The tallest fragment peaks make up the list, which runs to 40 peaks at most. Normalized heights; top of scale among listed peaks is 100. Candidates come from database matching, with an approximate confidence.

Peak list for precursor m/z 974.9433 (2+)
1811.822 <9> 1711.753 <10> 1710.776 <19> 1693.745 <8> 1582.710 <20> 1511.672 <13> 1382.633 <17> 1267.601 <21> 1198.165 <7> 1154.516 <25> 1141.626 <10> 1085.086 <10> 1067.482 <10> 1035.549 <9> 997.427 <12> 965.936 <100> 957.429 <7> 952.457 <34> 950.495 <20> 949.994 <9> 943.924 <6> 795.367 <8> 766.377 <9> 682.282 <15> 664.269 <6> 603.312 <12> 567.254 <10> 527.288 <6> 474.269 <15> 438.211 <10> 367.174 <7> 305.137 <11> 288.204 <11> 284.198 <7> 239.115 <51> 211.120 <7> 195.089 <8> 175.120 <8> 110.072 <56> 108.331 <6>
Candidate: HTQAEDLSDWYEGELR
Confidence: 99%
Theoretical neutral mass: 1947.8599 Da
Mass error: +6.2 ppm
Protein match: Phosphoenolpyruvate synthase (DVU_1833, Q72B07)
Location: 1105-1120
Protein's organism: Nitratidesulfovibrio vulgaris
Annotation: 110.072: H immonium, 175.120: y1, 211.120: a2, 239.115: b2, 288.204: y2, 367.174: b3, 438.211: b4, 474.269: y4, 567.254: b5, 603.312: y5, 664.269: b6-H2O, 682.282: b6, 766.377: y6, 795.367: b7, 952.457: y7, 965.936: parent-H2O++, 997.427: b9, 1067.482: y8, 1154.516: y9, 1267.601: y10, 1382.633: y11, 1511.672: y12, 1582.710: y13, 1693.745: y14-NH3, 1710.776: y14, 1811.822: y15

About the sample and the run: The study covers Nitratidesulfovibrio vulgaris str. Hildenborough and Methanococcus maripaludis S2. Sample details: material: whole cells; medium: CCMA medium, anaerobic, 37 °C; time: stationary phase. The enzyme used for digestion was trypsin. Run on Orbitrap Exploris 480, fragmented with HCD.